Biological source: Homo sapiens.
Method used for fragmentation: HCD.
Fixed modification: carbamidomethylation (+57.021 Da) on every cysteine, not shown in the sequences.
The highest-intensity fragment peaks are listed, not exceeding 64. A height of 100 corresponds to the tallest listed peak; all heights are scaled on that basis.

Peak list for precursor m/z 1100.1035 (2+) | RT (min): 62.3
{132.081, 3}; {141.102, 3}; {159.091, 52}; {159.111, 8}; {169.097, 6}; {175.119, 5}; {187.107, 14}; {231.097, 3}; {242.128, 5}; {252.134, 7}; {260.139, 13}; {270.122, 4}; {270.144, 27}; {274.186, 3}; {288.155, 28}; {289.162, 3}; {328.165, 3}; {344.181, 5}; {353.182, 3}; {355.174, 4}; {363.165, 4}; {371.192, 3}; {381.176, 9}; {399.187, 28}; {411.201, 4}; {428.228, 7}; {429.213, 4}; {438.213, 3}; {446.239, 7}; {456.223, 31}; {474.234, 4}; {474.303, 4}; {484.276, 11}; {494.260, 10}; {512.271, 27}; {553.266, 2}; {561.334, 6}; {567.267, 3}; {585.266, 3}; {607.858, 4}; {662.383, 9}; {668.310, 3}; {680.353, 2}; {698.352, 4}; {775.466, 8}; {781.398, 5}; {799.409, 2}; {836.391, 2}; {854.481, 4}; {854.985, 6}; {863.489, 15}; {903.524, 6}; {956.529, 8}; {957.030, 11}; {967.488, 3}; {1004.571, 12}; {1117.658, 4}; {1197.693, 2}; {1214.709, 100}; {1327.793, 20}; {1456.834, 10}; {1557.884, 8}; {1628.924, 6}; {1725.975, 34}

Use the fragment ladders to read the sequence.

Precursor: m/z 1100.1035; charge: 2+; neutral mass: 2198.192 Da.

y fragments, read from the C-terminus, starting with one water and one proton (19.018):
y1 175.119: +156.101 = R
y2 274.186: +99.067 = V
y4 474.303: +200.117 = possibly L/I + S, or T + V
y5 561.334: +87.031 = S
y6 662.383: +101.049 = T
y7 775.466: +113.083 = L/I
y8 903.524: +128.058 = Q
y9 1004.571: +101.047 = T
y10 1117.658: +113.087 = L/I
y11 1214.709: +97.051 = P
y12 1327.793: +113.084 = L/I
y13 1456.834: +129.041 = E
y14 1557.884: +101.050 = T
y15 1628.924: +71.040 = A
y16 1725.975: +97.051 = P
Remainder from the last y ion to MH+: 473.22 = a stretch that the mass alone does not identify

b series, N-terminal end first, starting from the mass of a proton (1.007):
b2 187.107: +186.100 = possibly S + V
b3 288.155: +101.048 = T
b4 474.234: +186.079 = W

From these steps alone: <186.100>TWPATELPLTQLTS<200.117>VR. L stands for leucine or isoleucine, which have the same mass.

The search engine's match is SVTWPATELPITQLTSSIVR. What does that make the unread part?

The gap of 186.100 is SV, calculated 186.100.
The gap of 200.117 is SI, calculated 200.116.
Peptide mass: 2198.195 Da (calculated).

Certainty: 99%
Assignments: 159.091 is Imm-W | 159.111 is a2 | 169.097 is b2-H2O | 175.119 is y1 | 187.107 is b2 | 231.097 is TE internal | 270.144 is b3-H2O | 274.186 is y2 | 288.155 is b3 | 344.181 is TEL internal | 355.174 is WPA internal | 399.187 is PATE internal | 446.239 is a4 | 456.223 is b4-H2O | 474.234 is b4 | 474.303 is y4 | 512.271 is PATEL internal | 561.334 is y5 | 607.858 is y11++ | 662.383 is y6 | 775.466 is y7 | 854.481 is y16-H2O++ | 854.985 is y16-H2O++ isotope | 863.489 is y16++ | 903.524 is y8 | 956.529 is y17++ | 957.030 is y17++ isotope | 967.488 is b9-H2O | 1004.571 is y9 | 1117.658 is y10 | 1214.709 is y11 | 1327.793 is y12 | 1456.834 is y13 | 1557.884 is y14 | 1628.924 is y15 | 1725.975 is y16